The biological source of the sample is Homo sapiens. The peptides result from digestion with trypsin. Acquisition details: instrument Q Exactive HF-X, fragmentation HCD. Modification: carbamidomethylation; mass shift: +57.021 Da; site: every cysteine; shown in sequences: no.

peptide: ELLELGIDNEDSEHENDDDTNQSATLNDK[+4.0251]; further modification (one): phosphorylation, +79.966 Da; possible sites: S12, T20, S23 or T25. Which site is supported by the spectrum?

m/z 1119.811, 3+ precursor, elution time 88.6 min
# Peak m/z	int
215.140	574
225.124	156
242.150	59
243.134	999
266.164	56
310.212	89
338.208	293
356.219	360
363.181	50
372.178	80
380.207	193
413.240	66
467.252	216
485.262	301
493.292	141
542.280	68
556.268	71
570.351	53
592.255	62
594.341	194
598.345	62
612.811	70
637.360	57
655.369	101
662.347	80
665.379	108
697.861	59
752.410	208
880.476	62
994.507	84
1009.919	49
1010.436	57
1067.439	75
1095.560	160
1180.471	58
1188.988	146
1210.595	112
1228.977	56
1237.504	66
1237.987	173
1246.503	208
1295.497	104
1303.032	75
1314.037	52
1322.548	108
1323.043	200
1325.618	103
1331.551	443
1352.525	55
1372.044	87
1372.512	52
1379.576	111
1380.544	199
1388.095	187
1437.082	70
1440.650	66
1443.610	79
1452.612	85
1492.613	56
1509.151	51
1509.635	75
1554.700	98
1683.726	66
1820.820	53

Answer: S12 (ELLELGIDNEDS[+79.9663]EHENDDDTNQSATLNDK[+4.0251]). Placement on S12 fits y10 at 1095.560, y11 at 1210.595 and y12 at 1325.618; placement on T20 does not. y7 at 752.410, y10 at 1095.560 and y11 at 1210.595: consistent with S12, not with S23. y5 at 594.341, y7 at 752.410 and y10 at 1095.560: consistent with S12, not with T25.

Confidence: 99%
Interpreted peaks: y2 at 266.164 | y3 at 380.207 | y4 at 493.292 | y5 at 594.341 | y6 at 665.379 | y7 at 752.410 | y8 at 880.476 | y9 at 994.507 | y10 at 1095.560 | y11 at 1210.595 | y12 at 1325.618 | y13 at 1440.650 | y14 at 1554.700 | y15 at 1683.726 | y21++ at 1237.987 | y22++ at 1295.497 | y24++ at 1380.544 | y25++ at 1437.082 | b2 at 243.134 | b3 at 356.219 | b4 at 485.262 | b5 at 598.345 | b6 at 655.369 | y3-NH3 at 363.181 | y18-H3PO4++ at 1009.919 | y19-H3PO4++ at 1067.439 | y21-H3PO4++ at 1188.988 | y21-H2O++ at 1228.977 | y22-H3PO4++ at 1246.503 | y23-H3PO4++ at 1303.032 | y24-H3PO4++ at 1331.551 | y24-NH3++ at 1372.044 | y25-H3PO4++ at 1388.095 | y26-H3PO4++ at 1452.612 | y26-H2O++ at 1492.613 | y27-H3PO4++ at 1509.151 | b2-H2O at 225.124 | b3-H2O at 338.208 | b4-H2O at 467.252 | b6-H2O at 637.360 | a2 at 215.140 | a5 at 570.351 | int LELG at 413.240